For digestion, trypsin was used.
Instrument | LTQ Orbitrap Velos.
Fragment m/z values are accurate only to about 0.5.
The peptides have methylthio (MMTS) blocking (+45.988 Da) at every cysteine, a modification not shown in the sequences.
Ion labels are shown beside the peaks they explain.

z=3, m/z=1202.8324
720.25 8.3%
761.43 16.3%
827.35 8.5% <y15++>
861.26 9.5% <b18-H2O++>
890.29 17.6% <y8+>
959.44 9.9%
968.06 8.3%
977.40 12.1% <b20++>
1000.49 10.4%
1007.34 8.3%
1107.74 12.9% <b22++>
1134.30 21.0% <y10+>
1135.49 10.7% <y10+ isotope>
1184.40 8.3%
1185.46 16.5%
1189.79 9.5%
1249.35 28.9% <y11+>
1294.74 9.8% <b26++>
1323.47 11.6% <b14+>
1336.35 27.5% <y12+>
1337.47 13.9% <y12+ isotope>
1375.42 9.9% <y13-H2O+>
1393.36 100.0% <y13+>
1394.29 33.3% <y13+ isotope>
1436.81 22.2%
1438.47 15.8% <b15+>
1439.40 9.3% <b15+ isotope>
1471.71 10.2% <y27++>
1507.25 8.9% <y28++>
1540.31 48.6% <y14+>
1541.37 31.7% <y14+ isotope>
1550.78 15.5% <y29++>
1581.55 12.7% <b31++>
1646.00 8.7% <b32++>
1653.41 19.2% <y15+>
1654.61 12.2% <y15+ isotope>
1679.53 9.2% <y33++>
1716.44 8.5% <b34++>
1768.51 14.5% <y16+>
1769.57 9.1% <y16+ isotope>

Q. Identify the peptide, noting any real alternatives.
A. FTGGSGSAATKNEDDADDVDLFGSDDEEEDAEAAR
P(correct): 99%

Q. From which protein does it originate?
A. Elongation factor 1-beta (BEMITA_LOCUS3988, A0A9P0A312), residues 79 to 113.

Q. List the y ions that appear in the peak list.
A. y8, y10, y11, y12, y13, y14, y15, y16, y27, y28, y29 and y33.

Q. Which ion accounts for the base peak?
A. m/z 1393.36 is assigned as y13+, that is, the last 13 residues (GSDDEEEDAEAAR), charge 1+.

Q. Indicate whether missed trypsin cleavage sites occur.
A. The sequence shows 1: after K11.